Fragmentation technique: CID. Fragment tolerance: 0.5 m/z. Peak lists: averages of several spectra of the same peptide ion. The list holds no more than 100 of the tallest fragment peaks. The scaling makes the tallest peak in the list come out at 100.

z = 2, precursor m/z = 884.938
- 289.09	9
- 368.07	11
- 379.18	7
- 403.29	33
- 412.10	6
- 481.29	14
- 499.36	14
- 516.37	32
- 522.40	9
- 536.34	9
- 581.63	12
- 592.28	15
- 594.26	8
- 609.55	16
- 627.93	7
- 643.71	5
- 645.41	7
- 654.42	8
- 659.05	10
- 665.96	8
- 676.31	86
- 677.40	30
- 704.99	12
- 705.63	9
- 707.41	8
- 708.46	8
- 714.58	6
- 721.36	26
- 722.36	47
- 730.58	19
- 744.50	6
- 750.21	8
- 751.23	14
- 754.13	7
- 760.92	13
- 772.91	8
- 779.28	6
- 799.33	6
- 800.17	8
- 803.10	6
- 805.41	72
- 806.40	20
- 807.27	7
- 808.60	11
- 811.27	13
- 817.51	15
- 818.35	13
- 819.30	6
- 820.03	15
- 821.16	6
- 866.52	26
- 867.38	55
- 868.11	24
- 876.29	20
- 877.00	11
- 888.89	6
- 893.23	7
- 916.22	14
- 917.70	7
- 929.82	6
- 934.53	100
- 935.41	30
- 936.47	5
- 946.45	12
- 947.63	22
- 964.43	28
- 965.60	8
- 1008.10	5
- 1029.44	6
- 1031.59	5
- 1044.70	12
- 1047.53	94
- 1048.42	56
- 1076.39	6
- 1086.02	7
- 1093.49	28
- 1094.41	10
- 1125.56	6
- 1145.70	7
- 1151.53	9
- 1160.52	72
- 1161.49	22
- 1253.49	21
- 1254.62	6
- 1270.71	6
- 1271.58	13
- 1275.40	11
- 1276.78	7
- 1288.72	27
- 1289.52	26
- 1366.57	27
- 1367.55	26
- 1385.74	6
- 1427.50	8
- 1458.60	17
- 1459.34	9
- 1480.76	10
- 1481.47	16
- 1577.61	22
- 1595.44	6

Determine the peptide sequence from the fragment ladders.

The neutral mass is 1767.861 Da for the 2+ precursor at m/z 884.938.

The y series is read from the C-terminus and starts from water plus a proton (19.018):
y2 289.09: +270.07 = a gap consistent with N + R
y3 403.29: +114.20 = N
y4 516.37: +113.08 = L/I
y? 676.31: +159.94 = a gap consistent with C + G
y? 805.41: +129.10 = E
y? 934.53: +129.12 = E
y? 1047.53: +113.00 = L/I
y? 1160.52: +112.99 = L/I
y? 1288.72: +128.20 = K/Q
y? 1458.60: +169.88 = a gap consistent with A + V, or G + L/I
Going from the last y ion to the whole peptide (MH+): 310.27 = a gap consistent with F + Y, or M(+15.99) + Y

The b series is read from the N-terminus and starts from a proton (1.007):
b? 368.07: +367.06 = a gap, not read here
b? 481.29: +113.22 = L/I
b? 722.36: +241.07 = a gap consistent with K/Q + L/I
b? 964.43: +242.07 = a gap consistent with E + L/I, or K/Q + N
b? 1093.49: +129.06 = E
b? 1253.49: +160.00 = a gap consistent with C + G
b? 1366.57: +113.08 = L/I
b? 1480.76: +114.19 = N
Gap between the last b ion and the whole peptide (MH+, less water): 270.10 = a gap consistent with N + R

Across the two ladders, b 368.07 to the complement of y 1458.60: 56.79 = G

Combined: <gap 310.27>GL(K/Q)LLEE<gap 160.00>LN<gap 270.07>. These steps give only the mass of each gap. L is written for L/I.

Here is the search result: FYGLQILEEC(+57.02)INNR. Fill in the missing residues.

Gap 310.27 -> FY (310.132)
Gap 160.00 -> C(+57.02) (160.031)
Gap 270.07 -> NR (270.144)
Peptide mass: 1767.861 Da (calculated).

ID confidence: almost certain, 99%
Peaks accounted for: 289.09 y2; 403.29 y3; 516.37 y4; 676.31 y5; 805.41 y6; 934.53 y7; 1047.53 y8; 1160.52 y9; 1288.72 y10; 1458.60 y12; 368.07 b3; 481.29 b4; 722.36 b6; 964.43 b8; 1093.49 b9; 1253.49 b10; 1366.57 b11; 1480.76 b12; 1029.44 y8-H2O; 1270.71 y10-H2O; 1271.58 y10-NH3; 592.28 b5-NH3; 817.51 b7-H2O; 946.45 b8-H2O; 1076.39 b9-NH3; 1577.61 b13-NH3; 677.40 y5 isotope; 806.40 y6 isotope; 935.41 y7 isotope; 965.60 b8 isotope; 1048.42 y8 isotope; 1094.41 b9 isotope; 1161.49 y9 isotope; 1254.62 b10 isotope; 1367.55 b11 isotope